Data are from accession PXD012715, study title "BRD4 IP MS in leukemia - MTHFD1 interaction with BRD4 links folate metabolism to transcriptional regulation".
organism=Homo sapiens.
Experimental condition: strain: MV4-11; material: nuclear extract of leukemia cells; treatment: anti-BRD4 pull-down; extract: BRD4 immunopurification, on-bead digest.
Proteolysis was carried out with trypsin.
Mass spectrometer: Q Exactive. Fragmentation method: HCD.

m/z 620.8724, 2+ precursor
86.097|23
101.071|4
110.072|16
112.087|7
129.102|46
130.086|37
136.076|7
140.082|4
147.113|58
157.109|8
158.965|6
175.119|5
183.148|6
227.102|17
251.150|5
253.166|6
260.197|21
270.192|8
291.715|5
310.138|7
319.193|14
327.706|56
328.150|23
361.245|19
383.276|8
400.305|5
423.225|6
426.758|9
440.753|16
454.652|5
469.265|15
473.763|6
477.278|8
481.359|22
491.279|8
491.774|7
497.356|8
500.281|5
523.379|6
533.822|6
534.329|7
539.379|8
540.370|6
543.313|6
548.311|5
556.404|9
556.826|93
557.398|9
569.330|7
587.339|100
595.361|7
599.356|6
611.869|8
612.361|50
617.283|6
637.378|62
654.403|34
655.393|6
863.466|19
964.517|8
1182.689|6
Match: RLIRDPETIK
Estimated probability: 99%
Modifications: none
Molecular formula: C54H97N17O16
Calculated mass: 1239.7299 Da
Precursor mass error: +0.3 ppm
Share of listed intensity explained: 67%
Bonds covered: 7 of 9
Observed mass: 1239.730 Da
Peak identities:
y1	147.113
y2	260.197
y3	361.245
y5	587.339
b2	270.192
b3	383.276
b4	539.379
b5	654.403
b5(2+)	327.706
b7(2+)	440.753
b8(2+)	491.279
y1-H2O	129.102
y1-NH3	130.086
y5-H2O	569.330
y8-H2O(2+)	477.278
b2-NH3	253.166
b5-NH3	637.378
b5-NH3(2+)	319.193
b7-NH3	863.466
b8-NH3	964.517
parent-H2O(2+)	611.869
parent-NH3(2+)	612.361
int. PE	227.102
int. PET-H2O	310.138
int. PET	328.150
immonium L/I	86.097
immonium R-NH3	112.087